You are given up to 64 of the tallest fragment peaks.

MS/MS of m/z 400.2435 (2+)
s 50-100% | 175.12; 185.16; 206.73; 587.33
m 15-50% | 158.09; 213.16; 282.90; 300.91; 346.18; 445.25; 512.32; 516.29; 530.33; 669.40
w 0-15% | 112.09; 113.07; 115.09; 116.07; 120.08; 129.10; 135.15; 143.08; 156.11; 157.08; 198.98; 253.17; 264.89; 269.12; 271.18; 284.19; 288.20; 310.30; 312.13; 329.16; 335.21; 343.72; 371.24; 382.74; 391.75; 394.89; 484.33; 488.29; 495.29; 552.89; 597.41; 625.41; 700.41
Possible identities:
1. VLAAVGNR: near certain, 99%
Modifications: none
Molecular formula: C34H62N12O10
Calculated mass: 798.4712 Da
Precursor mass error: +1.6 ppm
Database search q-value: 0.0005
Taxon: Pyrococcus furiosus
Measured neutral mass: 798.472 Da
Ion assignments: 112.09 = Imm-R-NH3, 115.09 = internal AA-CO, 143.08 = internal AA, 158.09 = y1-NH3, 175.12 = y1, 185.16 = a2, 213.16 = b2, 284.19 = b3, 329.16 = y3-NH3, 346.18 = y3, 445.25 = y4, 516.29 = y5, 587.33 = y6, 700.41 = y7

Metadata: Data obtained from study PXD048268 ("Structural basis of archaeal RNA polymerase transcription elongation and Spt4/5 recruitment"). The biological source of the sample is Pyrococcus furiosus. His-tag pulldown on MagneHis beads from lysed cells, acetone precipitation, SDS-PAGE with 23 gel slices, in-gel trypsin digestion, C18 nanoLC, Q Exactive HF DDA Top30; Mascot-merged results per lane. Sample conditions: material: His-tag affinity eluate from cell lysate; genotype: His-tagged rpoD (RNA polymerase subunit D); treatment: pulldown bait: His-tagged RNA polymerase; time: 12 hours growth; medium: half-strength SME with yeast extract, peptone, pyruvate; setting: 95 °C, anaerobic. The peptides result from digestion with trypsin. Measurements were performed with Q Exactive HF as the instrument.